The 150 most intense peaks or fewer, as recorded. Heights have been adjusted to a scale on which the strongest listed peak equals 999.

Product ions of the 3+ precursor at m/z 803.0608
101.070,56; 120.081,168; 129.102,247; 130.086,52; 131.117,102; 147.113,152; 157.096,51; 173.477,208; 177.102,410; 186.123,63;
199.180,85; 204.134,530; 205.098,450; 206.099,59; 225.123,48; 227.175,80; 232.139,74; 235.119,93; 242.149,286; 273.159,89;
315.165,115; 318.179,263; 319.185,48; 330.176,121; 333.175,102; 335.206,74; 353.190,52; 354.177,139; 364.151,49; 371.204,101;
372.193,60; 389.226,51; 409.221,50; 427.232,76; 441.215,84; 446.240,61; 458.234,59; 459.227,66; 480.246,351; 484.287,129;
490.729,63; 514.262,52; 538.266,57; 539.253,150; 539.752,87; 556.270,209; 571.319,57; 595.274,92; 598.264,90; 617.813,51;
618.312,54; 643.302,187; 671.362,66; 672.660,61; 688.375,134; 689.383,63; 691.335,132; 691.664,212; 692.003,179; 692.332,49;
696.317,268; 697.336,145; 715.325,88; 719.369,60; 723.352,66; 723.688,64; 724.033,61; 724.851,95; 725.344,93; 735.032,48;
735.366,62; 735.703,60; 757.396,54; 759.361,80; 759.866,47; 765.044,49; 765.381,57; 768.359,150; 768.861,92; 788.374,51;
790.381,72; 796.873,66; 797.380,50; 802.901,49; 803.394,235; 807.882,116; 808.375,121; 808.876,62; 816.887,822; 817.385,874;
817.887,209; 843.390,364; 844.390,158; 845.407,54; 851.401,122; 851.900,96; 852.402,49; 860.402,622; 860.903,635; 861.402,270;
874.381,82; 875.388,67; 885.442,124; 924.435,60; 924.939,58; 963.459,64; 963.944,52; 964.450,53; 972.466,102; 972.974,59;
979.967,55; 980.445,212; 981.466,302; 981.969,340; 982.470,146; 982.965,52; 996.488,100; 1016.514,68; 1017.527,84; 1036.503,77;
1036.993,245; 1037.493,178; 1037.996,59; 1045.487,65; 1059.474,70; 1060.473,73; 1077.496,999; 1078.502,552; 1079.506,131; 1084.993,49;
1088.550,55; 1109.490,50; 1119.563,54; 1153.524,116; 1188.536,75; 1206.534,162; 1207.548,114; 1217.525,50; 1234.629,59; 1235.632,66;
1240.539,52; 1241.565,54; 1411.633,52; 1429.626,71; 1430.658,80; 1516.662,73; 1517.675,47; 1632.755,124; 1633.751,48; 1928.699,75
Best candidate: GFLQK(+114.04)SPSK(+114.04)EPHFTDFEGK
Match confidence: very likely, 90%
Modifications: a diglycine remnant of ubiquitin on K5 and a diglycine remnant of ubiquitin on K9 | Error: +0.1 ppm | Bond coverage: 17 of 18 | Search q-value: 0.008 | Observed mass: 2406.161 Da | Residues the ladder does not order: G1-F2
Assignments: 101.07 imm(Q); 120.08 imm(F); 129.10 y1-H2O; 130.09 y1-NH3; 147.11 y1; 177.10 a2; 186.12 y2-H2O; 204.13 y2; 205.10 b2; 206.10 b2 M+1; 235.12 internal PH; 242.15 internal LQ; 315.17 y3-H2O; 318.18 b3; 319.19 b3 M+1; 330.18 internal K(+114.04)S; 333.18 y3; 364.15 internal FTD; 371.20 internal QK(+114.04); 409.22 internal K(+114.04)SP-H2O; 427.23 internal K(+114.04)SP; 446.24 b4; 458.23 internal QK(+114.04)S; 480.25 y4; 484.29 internal LQK(+114.04); 490.73 y8++; 514.26 internal K(+114.04)SPS; 539.25 y9++; 539.75 y9++ M+1; 556.27 internal PSK(+114.04)E; 571.32 internal LQK(+114.04)S; 595.27 y5; 598.26 internal PHFTD; 671.36 b5-NH3; 688.38 b5; 689.38 b5 M+1; 696.32 y6; 697.34 y16+++; 724.85 y11++; 735.03 y17+++; 735.37 y17+++ M+1; 735.70 y17+++ M+2; 757.40 b6-H2O; 759.36 y12-H2O++; 759.87 y12-H2O++ M+1; 768.36 y12++; 768.86 y12++ M+1; 790.38 internal PSK(+114.04)EPH; 807.88 y13-H2O++; 816.89 y13++; 817.39 y13++ M+1; 817.89 y13++ M+2; 843.39 y7; 844.39 y7 M+1; 851.40 y14-H2O++; 851.90 y14-H2O++ M+1; 852.40 y14-H2O++ M+2; 860.40 y14++; 860.90 y14++ M+1; 861.40 y14++ M+2; 972.47 y15-H2O++; 972.97 y15-H2O++ M+1; 980.45 y8; 981.47 y15++; 981.97 y15++ M+1; 982.47 y15++ M+2; 982.97 y15++ M+3; 1036.50 y16-H2O++; 1036.99 y16-NH3++; 1037.49 y16-NH3++ M+1; 1038.00 y16-NH3++ M+2; 1045.49 y16++; 1059.47 y9-H2O; 1060.47 y9-NH3; 1077.50 y9; 1078.50 y9 M+1; 1079.51 y9 M+2; 1188.54 y10-H2O; 1206.53 y10; 1430.66 y11-H2O; 1632.76 y13; 1633.75 y13 M+1

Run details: The analysed material came from Mus musculus. Experimental condition: material: liver tissue; health: normal tissue. Digestion of the proteins employed trypsin. Instrument and fragmentation method: Orbitrap Fusion, HCD.